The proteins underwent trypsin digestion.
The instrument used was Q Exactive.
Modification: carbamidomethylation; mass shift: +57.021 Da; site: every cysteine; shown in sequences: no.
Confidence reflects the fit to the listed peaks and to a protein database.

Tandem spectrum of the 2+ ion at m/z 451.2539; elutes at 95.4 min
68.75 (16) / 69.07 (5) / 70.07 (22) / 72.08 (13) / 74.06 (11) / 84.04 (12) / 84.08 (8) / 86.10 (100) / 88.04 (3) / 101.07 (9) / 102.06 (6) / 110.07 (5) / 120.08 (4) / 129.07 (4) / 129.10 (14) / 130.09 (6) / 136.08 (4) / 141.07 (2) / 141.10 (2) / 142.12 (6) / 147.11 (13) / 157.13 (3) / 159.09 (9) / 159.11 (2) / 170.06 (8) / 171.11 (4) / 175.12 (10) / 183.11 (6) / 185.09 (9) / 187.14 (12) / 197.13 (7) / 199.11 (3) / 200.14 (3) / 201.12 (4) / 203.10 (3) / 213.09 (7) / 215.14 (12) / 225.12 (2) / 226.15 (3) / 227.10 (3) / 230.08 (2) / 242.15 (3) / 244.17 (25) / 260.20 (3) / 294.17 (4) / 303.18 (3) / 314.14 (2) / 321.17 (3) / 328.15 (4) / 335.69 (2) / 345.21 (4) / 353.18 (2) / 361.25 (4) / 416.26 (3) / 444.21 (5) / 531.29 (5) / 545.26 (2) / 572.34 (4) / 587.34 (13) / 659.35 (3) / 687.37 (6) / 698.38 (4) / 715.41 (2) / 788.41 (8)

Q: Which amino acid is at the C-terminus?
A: K (lysine).

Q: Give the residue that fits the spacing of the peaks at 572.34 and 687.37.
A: Here the gap is 115.03, a match for aspartate (D) with its residue mass of 115.03.

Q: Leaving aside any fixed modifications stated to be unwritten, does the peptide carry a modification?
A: Modifications to report: none.

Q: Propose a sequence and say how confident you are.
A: ITDNLTPK
Estimated probability: 99%
Close rivals: none

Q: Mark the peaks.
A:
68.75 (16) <none> / 69.07 (5) <none> / 70.07 (22) <Imm-P> / 72.08 (13) <none> / 74.06 (11) <Imm-T> / 84.04 (12) <none> / 84.08 (8) <Imm-K-NH3> / 86.10 (100) <Imm-L/I> / 88.04 (3) <Imm-D> / 101.07 (9) <none> / 102.06 (6) <none> / 110.07 (5) <none> / 120.08 (4) <none> / 129.07 (4) <none> / 129.10 (14) <y1-H2O> / 130.09 (6) <y1-NH3> / 136.08 (4) <none> / 141.07 (2) <none> / 141.10 (2) <none> / 142.12 (6) <none> / 147.11 (13) <y1> / 157.13 (3) <none> / 159.09 (9) <none> / 159.11 (2) <none> / 170.06 (8) <none> / 171.11 (4) <int. TP-CO> / 175.12 (10) <none> / 183.11 (6) <none> / 185.09 (9) <none> / 187.14 (12) <a2> / 197.13 (7) <b2-H2O> / 199.11 (3) <int. TP> / 200.14 (3) <none> / 201.12 (4) <none> / 203.10 (3) <none> / 213.09 (7) <none> / 215.14 (12) <b2> / 225.12 (2) <none> / 226.15 (3) <y2-H2O> / 227.10 (3) <none> / 230.08 (2) <int. DN> / 242.15 (3) <none> / 244.17 (25) <y2> / 260.20 (3) <none> / 294.17 (4) <none> / 303.18 (3) <none> / 314.14 (2) <none> / 321.17 (3) <none> / 328.15 (4) <none> / 335.69 (2) <none> / 345.21 (4) <y3> / 353.18 (2) <none> / 361.25 (4) <none> / 416.26 (3) <none> / 444.21 (5) <b4> / 531.29 (5) <none> / 545.26 (2) <none> / 572.34 (4) <y5> / 587.34 (13) <none> / 659.35 (3) <none> / 687.37 (6) <y6> / 698.38 (4) <none> / 715.41 (2) <none> / 788.41 (8) <y7>